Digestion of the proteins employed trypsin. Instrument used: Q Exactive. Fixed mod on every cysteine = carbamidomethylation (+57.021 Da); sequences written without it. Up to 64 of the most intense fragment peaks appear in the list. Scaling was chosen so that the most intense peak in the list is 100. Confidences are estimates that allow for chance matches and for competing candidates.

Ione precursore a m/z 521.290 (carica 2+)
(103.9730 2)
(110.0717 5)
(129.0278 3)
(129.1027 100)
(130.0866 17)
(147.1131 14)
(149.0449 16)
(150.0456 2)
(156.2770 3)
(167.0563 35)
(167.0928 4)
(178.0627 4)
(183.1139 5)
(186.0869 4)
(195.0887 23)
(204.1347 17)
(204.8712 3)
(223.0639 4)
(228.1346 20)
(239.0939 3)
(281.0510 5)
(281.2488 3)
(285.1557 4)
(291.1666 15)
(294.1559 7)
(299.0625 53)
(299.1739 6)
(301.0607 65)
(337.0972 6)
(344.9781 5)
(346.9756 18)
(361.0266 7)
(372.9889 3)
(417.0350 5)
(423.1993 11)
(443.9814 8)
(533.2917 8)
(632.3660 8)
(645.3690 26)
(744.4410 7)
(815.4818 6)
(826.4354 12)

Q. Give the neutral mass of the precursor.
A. Computed: 1040.565 Da. Method: (m/z − 1.00728) × 2.

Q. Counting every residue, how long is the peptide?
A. 10 residues.

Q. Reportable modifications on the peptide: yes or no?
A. None.

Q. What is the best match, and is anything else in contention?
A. SKGHVEISGK (99%)

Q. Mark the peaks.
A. 110.07 is imm H; 129.10 is y1-H2O; 130.09 is y1-NH3; 147.11 is y1; 204.13 is y2; 291.17 is y3; 533.29 is y5; 632.37 is y6; 826.44 is y8

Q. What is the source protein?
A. Alanine--tRNA ligase (alaS, A0A0B7GYM9, Treponema phagedenis), residues 20 to 29.

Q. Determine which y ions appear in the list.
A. y1, y2, y3, y5, y6 and y8.

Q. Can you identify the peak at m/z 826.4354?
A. m/z 826.4354: y8, the last 8 residues (GHVEISGK), charge 1+.